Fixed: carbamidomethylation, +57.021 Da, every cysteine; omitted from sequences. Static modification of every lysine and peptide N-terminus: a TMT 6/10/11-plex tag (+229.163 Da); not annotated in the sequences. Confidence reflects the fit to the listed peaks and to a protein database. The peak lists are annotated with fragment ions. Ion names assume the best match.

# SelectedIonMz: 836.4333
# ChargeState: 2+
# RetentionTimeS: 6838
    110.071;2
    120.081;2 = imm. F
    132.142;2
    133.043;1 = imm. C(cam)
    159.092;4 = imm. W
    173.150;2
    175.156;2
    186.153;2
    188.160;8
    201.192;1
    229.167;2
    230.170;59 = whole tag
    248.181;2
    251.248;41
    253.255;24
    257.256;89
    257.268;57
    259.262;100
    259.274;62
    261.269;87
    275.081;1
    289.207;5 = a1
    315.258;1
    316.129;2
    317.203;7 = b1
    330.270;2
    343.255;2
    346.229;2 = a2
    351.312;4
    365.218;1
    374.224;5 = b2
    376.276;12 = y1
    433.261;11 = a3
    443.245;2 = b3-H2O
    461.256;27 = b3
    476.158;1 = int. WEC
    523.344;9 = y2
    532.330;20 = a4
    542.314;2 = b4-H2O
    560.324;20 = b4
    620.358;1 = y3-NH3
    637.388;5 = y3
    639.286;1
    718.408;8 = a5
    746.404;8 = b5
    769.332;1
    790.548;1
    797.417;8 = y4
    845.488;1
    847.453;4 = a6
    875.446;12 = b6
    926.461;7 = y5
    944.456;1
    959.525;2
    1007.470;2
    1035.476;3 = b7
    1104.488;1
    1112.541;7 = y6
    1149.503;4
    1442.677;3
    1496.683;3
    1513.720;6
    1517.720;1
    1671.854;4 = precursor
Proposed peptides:
- SGSVWECNFK (confident)
PTMs: only the fixed ones
Calculated monoisotopic mass: 1670.8492 Da
Precursor error: +1.7 ppm
Cleavages seen: 9 of 9
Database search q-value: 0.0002

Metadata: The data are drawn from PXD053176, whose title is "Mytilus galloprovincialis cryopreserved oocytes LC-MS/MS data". Sample source (organism): Mytilus galloprovincialis. Peptides were generated by digestion with trypsin. The mass spectrometer used for acquisition was LTQ Orbitrap Elite.